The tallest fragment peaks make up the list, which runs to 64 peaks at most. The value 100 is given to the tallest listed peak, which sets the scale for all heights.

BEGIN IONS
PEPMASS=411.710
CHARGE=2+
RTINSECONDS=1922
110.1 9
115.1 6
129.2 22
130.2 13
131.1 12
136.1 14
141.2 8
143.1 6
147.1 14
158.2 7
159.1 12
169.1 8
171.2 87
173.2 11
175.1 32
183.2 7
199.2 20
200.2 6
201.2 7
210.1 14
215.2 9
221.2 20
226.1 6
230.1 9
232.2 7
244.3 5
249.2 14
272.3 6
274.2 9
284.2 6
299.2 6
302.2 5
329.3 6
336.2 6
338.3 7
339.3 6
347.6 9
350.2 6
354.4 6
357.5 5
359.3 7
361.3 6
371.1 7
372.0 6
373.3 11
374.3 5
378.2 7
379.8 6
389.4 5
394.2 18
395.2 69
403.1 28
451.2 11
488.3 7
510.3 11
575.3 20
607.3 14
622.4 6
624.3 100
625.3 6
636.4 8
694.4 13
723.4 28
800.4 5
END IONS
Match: VVNDYGR [almost certain]
Mods: none
Elemental formula: C35H55N11O12
Theoretical neutral mass: 821.4032 Da
Explained intensity: 50%
Bonds covered: 6 of 6
Organism: Salmonella phage
Observed mass: 821.405 Da
Order not fixed by the main ion series: none
Matched peaks:
- 136.1: Y immonium
- 158.2: y1-NH3
- 171.2: a2
- 175.1: y1
- 199.2: b2
- 215.2: y2-NH3
- 232.2: y2
- 378.2: y3-NH3
- 395.2: y3
- 403.1: parent-H2O(2+)
- 510.3: y4
- 607.3: y5-NH3
- 624.3: y5
- 625.3: y5 iso1
- 723.4: y6

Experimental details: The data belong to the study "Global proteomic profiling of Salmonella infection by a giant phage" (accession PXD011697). The sample comes from Salmonella phage SPN3US. Sample details: material: cells; medium: M9CA medium with glucose. Proteolysis: trypsin. The instrument used was Orbitrap Fusion Lumos. Fragments were measured at unit resolution, so match them within 0.5 m/z.